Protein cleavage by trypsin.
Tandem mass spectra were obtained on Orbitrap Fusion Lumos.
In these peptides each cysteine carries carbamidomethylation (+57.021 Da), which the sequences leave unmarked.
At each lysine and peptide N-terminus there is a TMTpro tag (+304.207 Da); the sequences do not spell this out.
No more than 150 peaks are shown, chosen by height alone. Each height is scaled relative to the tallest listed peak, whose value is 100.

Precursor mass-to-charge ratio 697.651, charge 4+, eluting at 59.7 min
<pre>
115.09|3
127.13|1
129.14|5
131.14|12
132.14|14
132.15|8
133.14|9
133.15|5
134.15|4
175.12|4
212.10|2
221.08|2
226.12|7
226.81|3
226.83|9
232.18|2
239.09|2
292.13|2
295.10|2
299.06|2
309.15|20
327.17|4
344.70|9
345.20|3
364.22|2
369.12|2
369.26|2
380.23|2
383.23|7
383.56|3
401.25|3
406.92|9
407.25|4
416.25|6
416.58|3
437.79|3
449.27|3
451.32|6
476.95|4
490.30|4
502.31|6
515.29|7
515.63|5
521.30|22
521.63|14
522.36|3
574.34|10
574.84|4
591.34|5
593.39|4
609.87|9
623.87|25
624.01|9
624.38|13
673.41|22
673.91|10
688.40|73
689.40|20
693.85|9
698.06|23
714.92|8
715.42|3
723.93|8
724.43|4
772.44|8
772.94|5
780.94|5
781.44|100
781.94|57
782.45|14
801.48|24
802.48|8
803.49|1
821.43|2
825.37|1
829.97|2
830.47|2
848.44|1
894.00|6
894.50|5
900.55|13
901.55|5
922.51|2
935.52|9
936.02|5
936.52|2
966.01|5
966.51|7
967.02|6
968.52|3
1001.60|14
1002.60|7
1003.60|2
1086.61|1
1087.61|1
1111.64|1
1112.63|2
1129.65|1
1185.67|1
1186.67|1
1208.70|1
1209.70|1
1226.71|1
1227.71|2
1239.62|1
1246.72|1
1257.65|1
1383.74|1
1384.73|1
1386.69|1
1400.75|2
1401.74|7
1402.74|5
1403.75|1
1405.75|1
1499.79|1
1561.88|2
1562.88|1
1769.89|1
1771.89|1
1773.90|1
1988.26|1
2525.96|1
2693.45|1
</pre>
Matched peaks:
  781.44 b9^2
  688.40 y6
  781.94 b9^2 M+1
  623.87 b6^2
  801.48 y7
  521.30 b9^3
  673.41 b7^2
  689.40 y6 M+1
  309.15 internal PQT-18
  132.14 tag reporter
  782.45 b9^2 M+2
  1001.60 y9
  521.63 b9^3 M+1
  900.55 y8
  131.14 tag reporter
  673.91 b7^2 M+1
  574.34 b5^2
  344.70 y6^2
  133.14 tag reporter
  935.52 b12-18^2
  132.15 tag reporter
  723.93 b8^2
  714.92 b8-18^2
  772.44 b9-18^2
  802.48 y7 M+1
  226.12 internal PQ
  383.23 b5^3
  1002.60 y9 M+1
  502.31 b3^2
  416.25 b6^3
  894.00 b11^2
  772.94 b9-18^2 M+1
  133.15 tag reporter
  591.34 y5
  901.55 y8 M+1
  129.14 tag reporter
  936.02 b12-18^2 M+1
  894.50 b11^2 M+1
  574.84 b5^2 M+1
  327.17 internal PQT
  724.43 b8^2 M+1
  134.15 tag reporter
  490.30 y4
  175.12 y1
  437.79 b2^2
  449.27 b7^3
  715.42 b8-18^2 M+1
  416.58 b6^3 M+1
  345.20 y6^2 M+1
  383.56 b5^3 M+1
  401.25 y7^2
  364.22 b4^3
  830.47 b10^2 M+1
  829.97 b10^2
  369.26 b1^2
  1227.71 y11 M+1
  936.52 b12-18^2 M+2
  1112.63 y10-17
  1003.60 y9 M+2
  1561.88 b9
  127.13 tag reporter
  1226.71 y11
  803.49 y7 M+2
  1562.88 b9 M+1
  1208.70 y11-18
  1129.65 y10
  1209.70 y11-18 M+1
  1111.64 y10-18
Top hit: KHESGVVTDPQTVLPTTTLR
Chance of being right: 99%
Mods: only the fixed ones | Molecular formula: C110[13C]14H209N29[15N]4O38 | Calculated mass: 2786.5787 Da | Matched intensity: 77% | Backbone bonds with an ion: 17 of 19 | Neutral mass: 2786.575 Da
Further peaks fit a co-eluting peptide: RYYLGNADEIAAK [z=3] - y1 451.32, y2 522.36, y3 593.39, b2 624.38, b8 1257.65, b9 1386.69, b10 1499.79